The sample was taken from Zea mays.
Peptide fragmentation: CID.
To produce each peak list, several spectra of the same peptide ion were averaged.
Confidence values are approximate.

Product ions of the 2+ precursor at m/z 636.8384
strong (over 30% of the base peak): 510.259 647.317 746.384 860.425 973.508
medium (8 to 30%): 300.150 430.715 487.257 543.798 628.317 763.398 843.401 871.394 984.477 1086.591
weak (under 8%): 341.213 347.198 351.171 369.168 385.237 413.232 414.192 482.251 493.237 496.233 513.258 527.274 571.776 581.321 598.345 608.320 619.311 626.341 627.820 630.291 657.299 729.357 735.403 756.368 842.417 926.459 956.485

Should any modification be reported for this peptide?
The answer is no.

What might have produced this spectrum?
GELINVHYTAR, secure, 99%

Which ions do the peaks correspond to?
300.15 = b3, 341.21 = internal LIN, 347.20 = y3, 351.17 = internal NVH, 385.24 = a4, 413.23 = b4, 430.72 = y7²⁺, 487.26 = y8²⁺, 493.24 = y4-NH3, 510.26 = y4, 527.27 = b5, 543.80 = y9²⁺, 598.35 = a6, 608.32 = y10²⁺, 626.34 = b6, 627.82 = precursor-H2O²⁺, 628.32 = precursor-NH3²⁺, 630.29 = y5-NH3, 647.32 = y5, 729.36 = y6-NH3, 735.40 = a7, 746.38 = y6, 763.40 = b7, 842.42 = y7-H2O, 843.40 = y7-NH3, 860.43 = y7, 926.46 = b8, 956.49 = y8-NH3, 973.51 = y8, 1086.59 = y9

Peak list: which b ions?
b3, b4, b5, b6, b7 and b8.

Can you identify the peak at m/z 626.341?
Peak m/z 626.341 -> b6: the first 6 residues (GELINV), charge 1+.